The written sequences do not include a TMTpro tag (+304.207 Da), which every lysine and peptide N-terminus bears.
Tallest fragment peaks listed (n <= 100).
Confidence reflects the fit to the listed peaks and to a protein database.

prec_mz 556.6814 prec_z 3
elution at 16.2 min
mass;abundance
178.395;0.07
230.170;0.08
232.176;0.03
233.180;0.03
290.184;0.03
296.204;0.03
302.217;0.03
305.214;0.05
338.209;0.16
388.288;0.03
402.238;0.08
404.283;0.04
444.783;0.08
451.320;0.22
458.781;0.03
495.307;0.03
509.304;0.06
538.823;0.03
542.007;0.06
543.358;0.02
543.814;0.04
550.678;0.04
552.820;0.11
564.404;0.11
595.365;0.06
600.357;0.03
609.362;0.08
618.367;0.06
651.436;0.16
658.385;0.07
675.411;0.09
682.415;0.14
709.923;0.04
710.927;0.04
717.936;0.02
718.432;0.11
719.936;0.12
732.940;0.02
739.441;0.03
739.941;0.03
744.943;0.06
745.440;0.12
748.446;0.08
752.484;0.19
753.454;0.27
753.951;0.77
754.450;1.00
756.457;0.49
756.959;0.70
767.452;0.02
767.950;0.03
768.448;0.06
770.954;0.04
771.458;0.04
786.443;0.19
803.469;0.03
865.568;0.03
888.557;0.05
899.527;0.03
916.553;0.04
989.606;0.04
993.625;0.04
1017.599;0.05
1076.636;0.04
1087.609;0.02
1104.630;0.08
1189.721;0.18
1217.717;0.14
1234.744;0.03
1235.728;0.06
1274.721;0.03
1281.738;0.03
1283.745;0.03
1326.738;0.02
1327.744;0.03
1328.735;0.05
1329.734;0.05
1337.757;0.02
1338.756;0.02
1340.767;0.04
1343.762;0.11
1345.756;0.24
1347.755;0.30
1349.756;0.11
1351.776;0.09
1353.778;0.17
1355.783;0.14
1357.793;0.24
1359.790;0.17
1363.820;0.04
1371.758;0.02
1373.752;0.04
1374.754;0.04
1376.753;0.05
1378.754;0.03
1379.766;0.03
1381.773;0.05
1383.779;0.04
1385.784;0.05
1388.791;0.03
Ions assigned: y1+ 451.320, y2+ 564.404, y3+ 651.436, y4+ 752.484, y5+ 865.568, y6+ 993.625, b1+ 404.283, b3+ 675.411, b3++ 338.209, b4+ 803.469, b4++ 402.238, b5+ 916.553, b5++ 458.781, b6+ 1017.599, b6++ 509.304, b7+ 1104.630, b7++ 552.820, b8+ 1217.717, b8++ 609.362, b2-NH3+ 543.358, b3-NH3+ 658.385, b4-NH3+ 786.443, b5-NH3+ 899.527, b7-NH3+ 1087.609, b7-H2O++ 543.814, b8-H2O++ 600.357, a5+ 888.557, a6+ 989.606, a7+ 1076.636, a8+ 1189.721, precursor-H2O+++ 550.678, cleaved tag 305.214
Peptide: VRDQITSLK
P(correct): 0.99
Molecular formula: C61[13C]14H132N16[15N]4O21; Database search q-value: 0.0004; Precursor neutral mass: 1667.022 Da; Residues the ladder does not order: R2-D3

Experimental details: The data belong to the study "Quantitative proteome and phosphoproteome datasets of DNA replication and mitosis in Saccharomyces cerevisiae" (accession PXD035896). Organism: Saccharomyces cerevisiae. The sample: strain: W303; material: cells; genotype: wild type; medium: YEPD (yeast extract, peptone, glucose); method: TMT isobaric labelling. Enzyme: trypsin. For these spectra the fragmentation method was HCD.